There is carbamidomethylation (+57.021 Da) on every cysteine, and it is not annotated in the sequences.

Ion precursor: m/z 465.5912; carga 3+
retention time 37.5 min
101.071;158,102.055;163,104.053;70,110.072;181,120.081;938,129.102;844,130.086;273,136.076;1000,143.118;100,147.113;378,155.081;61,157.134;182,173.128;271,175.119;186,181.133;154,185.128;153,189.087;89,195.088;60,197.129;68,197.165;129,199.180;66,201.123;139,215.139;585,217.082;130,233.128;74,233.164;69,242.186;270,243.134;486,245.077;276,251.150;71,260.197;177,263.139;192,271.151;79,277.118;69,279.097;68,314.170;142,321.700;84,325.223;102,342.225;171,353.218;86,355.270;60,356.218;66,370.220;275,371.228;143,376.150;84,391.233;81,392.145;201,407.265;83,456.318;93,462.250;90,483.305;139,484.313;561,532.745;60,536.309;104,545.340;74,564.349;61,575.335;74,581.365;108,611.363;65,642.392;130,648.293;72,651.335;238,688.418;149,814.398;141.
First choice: KLELPYDEFIK
Confidence: 0.99
Calculated mass: 1393.7493 Da | Precursor error: +1.8 ppm | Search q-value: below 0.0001 | Species: Aliivibrio salmonicida | Order taken from the database: K1-L2
Matched peaks:
imm. E	102.055
imm. F	120.081
y1-H2O+	129.102
y1-NH3+	130.086
imm. Y	136.076
y1+	147.113
b2+	242.186
y2+	260.197
b3-H2O+	353.218
int(LEL)	356.218
b3+	371.228
int(PYD)	376.150
int(DEF)	392.145
y3+	407.265
a4+	456.318
b4+	484.313
y4+	536.309
b5+	581.365
y5+	651.335
y6+	814.398

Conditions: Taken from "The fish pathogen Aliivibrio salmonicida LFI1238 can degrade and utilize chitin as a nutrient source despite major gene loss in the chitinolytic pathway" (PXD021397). The sample analysed here came from Aliivibrio salmonicida LFI1238. Recorded for this sample: strain: LFI1238; medium: minimal medium with 1% beta-chitin as sole carbon source; time: mid-exponential phase. Digestion was done with trypsin. Spectra were recorded on Q Exactive using HCD fragmentation.